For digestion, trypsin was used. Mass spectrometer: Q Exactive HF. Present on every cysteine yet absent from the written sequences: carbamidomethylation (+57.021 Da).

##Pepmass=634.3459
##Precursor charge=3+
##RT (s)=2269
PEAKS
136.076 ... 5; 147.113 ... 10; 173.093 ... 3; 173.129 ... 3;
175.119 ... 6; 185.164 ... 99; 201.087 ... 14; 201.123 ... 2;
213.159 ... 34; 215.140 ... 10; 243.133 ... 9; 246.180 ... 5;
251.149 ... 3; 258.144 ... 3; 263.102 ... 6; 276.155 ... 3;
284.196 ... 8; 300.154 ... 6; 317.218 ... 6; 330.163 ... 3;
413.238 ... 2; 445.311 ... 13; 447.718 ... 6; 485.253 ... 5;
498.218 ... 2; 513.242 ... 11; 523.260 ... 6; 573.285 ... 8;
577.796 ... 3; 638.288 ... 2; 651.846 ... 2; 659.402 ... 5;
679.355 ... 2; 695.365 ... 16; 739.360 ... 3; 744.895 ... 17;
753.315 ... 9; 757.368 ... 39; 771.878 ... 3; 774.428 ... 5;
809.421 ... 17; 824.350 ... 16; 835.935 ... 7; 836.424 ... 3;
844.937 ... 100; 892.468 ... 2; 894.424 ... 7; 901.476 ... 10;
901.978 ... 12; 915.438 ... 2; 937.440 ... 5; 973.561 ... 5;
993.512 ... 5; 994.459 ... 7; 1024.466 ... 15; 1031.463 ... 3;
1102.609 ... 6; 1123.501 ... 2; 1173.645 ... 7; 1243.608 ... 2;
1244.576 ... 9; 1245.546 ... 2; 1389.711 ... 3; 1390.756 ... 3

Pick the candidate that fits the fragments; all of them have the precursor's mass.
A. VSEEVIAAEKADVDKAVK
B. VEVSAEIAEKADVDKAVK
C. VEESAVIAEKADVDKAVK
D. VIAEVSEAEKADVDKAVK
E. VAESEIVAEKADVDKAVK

Answer: D, VIAEVSEAEKADVDKAVK. Matched b and y ions per candidate: 10 for A, 10 for B, 10 for C, 19 for D and 11 for E.

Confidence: 99%
Interpreted peaks: 147.113: y1 | 173.093: AE-CO internal | 185.164: a2 | 201.087: AE internal | 213.159: b2 | 246.180: y2 | 258.144: EK internal | 284.196: b3 | 300.154: AEV internal | 317.218: y3 | 413.238: b4 | 445.311: y4 | 651.846: y12++ | 659.402: y6 | 695.365: y13++ | 744.895: y14++ | 774.428: y7 | 809.421: y15++ | 835.935: y16-H2O++ | 836.424: y16-NH3++ | 844.937: y16++ | 892.468: y17-H2O++ | 901.476: y17++ | 901.978: y17++ M+1 | 973.561: y9 | 1102.609: y10 | 1173.645: y11 | 1389.711: y13